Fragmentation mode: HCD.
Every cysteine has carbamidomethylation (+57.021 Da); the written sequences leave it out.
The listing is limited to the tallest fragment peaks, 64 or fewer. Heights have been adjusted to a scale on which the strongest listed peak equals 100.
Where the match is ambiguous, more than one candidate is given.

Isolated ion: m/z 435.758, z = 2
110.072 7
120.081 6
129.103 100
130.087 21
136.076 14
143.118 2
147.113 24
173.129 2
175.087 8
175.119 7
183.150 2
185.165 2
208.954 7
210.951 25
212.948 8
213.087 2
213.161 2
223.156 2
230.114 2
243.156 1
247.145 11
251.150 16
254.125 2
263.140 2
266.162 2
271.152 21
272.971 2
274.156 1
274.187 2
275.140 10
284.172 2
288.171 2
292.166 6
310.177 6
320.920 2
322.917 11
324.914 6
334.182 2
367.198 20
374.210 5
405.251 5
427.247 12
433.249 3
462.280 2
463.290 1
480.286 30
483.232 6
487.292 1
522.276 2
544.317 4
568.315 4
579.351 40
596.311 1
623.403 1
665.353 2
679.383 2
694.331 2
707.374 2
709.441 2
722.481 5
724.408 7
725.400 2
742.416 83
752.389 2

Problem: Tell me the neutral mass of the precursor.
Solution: Computed: 869.501 Da. Method: (m/z − 1.00728) × 2.

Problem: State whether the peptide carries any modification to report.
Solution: No modification to report.

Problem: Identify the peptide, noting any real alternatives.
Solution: KYVLGYK - 99%

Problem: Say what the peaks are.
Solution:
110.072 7 ?
120.081 6 ?
129.103 100 y1-H2O
130.087 21 y1-NH3
136.076 14 immonium Y
143.118 2 ?
147.113 24 y1
173.129 2 ?
175.087 8 ?
175.119 7 ?
183.150 2 ?
185.165 2 int(VL-CO)
208.954 7 ?
210.951 25 ?
212.948 8 ?
213.087 2 ?
213.161 2 int(VL)
223.156 2 ?
230.114 2 ?
243.156 1 ?
247.145 11 ?
251.150 16 ?
254.125 2 ?
263.140 2 int(YV)
266.162 2 ?
271.152 21 ?
272.971 2 ?
274.156 1 b2-H2O
274.187 2 ?
275.140 10 b2-NH3
284.172 2 ?
288.171 2 ?
292.166 6 b2
310.177 6 y2
320.920 2 ?
322.917 11 ?
324.914 6 ?
334.182 2 ?
367.198 20 y3
374.210 5 b3-NH3
405.251 5 ?
427.247 12 parent-NH3++
433.249 3 int(YVLG)
462.280 2 ?
463.290 1 ?
480.286 30 y4
483.232 6 ?
487.292 1 b4-NH3
522.276 2 ?
544.317 4 b5-NH3
568.315 4 ?
579.351 40 y5
596.311 1 ?
623.403 1 ?
665.353 2 ?
679.383 2 ?
694.331 2 ?
707.374 2 b6-NH3
709.441 2 ?
722.481 5 ?
724.408 7 b6
725.400 2 ?
742.416 83 y6
752.389 2 ?

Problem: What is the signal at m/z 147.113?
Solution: The peak at m/z 147.113 comes from y1, that is, the last residue (K), charge 1+.